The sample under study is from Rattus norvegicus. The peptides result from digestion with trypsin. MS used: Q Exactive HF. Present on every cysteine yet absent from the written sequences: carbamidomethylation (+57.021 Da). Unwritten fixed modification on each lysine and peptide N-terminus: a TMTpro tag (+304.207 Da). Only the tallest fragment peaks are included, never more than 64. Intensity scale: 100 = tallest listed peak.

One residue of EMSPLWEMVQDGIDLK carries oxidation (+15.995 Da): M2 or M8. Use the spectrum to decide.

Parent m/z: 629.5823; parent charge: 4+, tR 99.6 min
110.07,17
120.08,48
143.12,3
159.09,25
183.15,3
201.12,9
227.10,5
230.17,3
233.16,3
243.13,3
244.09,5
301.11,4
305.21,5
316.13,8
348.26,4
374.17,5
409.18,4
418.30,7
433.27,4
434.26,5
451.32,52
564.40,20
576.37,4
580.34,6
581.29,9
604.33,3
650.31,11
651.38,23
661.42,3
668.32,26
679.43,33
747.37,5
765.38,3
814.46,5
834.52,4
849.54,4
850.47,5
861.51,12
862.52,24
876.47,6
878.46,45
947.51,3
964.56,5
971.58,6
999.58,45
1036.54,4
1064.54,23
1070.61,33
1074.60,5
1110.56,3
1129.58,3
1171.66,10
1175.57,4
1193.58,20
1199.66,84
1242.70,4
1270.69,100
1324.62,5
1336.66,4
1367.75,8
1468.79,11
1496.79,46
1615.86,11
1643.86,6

Assigned site M2: EM(+15.99)SPLWEMVQDGIDLK. With the modification on M2 there is a fit to b3 at 668.32, b5 at 878.46 and b6 at 1064.54; with it on M8 there is not.

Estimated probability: 99%
Peak labels: 451.32 = y1; 878.46 = b5; 679.43 = y3; 668.32 = b3; 159.09 = W immonium; 1064.54 = b6; 1193.58 = b7; 564.40 = y2; 650.31 = b3-H2O; 581.29 = b2; 850.47 = a5; 814.46 = b5-CH4SO; 747.37 = b4-H2O; 1324.62 = b8; 434.26 = b1; 964.56 = y6; 305.21 = intact tag; 301.11 = int(QDG); 1036.54 = a6; 849.54 = y5; 1175.57 = b7-H2O; 604.33 = b3-CH4SO; 765.38 = b4; 1129.58 = b7-CH4SO; 661.42 = y3-H2O